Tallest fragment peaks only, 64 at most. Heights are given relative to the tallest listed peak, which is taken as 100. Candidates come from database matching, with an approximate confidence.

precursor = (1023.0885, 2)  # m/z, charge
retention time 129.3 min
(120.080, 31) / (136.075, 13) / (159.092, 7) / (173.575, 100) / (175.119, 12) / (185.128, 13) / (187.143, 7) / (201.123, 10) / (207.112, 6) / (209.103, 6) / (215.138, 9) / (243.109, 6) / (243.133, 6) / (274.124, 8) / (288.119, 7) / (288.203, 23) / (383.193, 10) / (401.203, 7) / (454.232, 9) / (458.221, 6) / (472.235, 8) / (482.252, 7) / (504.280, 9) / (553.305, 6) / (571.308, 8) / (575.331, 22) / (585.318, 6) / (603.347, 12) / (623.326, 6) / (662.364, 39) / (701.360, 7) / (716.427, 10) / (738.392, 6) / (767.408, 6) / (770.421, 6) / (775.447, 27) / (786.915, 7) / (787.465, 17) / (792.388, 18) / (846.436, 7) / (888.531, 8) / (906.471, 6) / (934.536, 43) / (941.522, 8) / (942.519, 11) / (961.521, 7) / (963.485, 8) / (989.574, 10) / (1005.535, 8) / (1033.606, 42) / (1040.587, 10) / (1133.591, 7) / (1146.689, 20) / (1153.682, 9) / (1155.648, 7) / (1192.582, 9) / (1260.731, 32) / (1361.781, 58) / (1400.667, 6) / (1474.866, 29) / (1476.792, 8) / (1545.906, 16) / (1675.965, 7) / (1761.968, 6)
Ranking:
- LAVSEALTNLVFALVTDLR (prob. 0.99)
Mods: none | Cleavages seen: 15 of 18 | Protein: Phosphoribosylformylglycinamidine synthase (Pfas, Q5SUR0) | Observed mass: 2044.162 Da
Fragment annotation:
- F immonium, 120.080
- y1, 175.119
- b2, 185.128
- internal LT-CO, 187.143
- internal VT, 201.123
- internal LT, 215.138
- internal SEA, 288.119
- y2, 288.203
- internal SEAL, 401.203
- y4, 504.280
- b6, 571.308
- y5, 603.347
- y6, 716.427
- y7, 787.465
- y8, 934.536
- y9, 1033.606
- y10, 1146.689
- y11, 1260.731
- y12, 1361.781
- y13, 1474.866
- y14, 1545.906
- y16, 1761.968

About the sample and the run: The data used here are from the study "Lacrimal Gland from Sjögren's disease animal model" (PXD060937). The analysed material came from Mus musculus. The study compares the lacrimal gland proteome of a mouse model of Sjögren's disease and aqueous-deficient dry eye with wild-type control mice. Lacrimal glands from 38-week-old male NOD-derived NOR/LtJ mice and age- and sex-matched BALB/c controls were analysed by label-free quantitative proteomics. Sample conditions: material: lacrimal gland; strain: NOR/LtJ (NOD-derived); health: Sjögren's disease model (dry eye); time: 38 weeks of age; extract: urea lysate, S-Trap tryptic digest. enzyme=trypsin. Instrument and fragmentation method: Orbitrap Fusion ETD, HCD.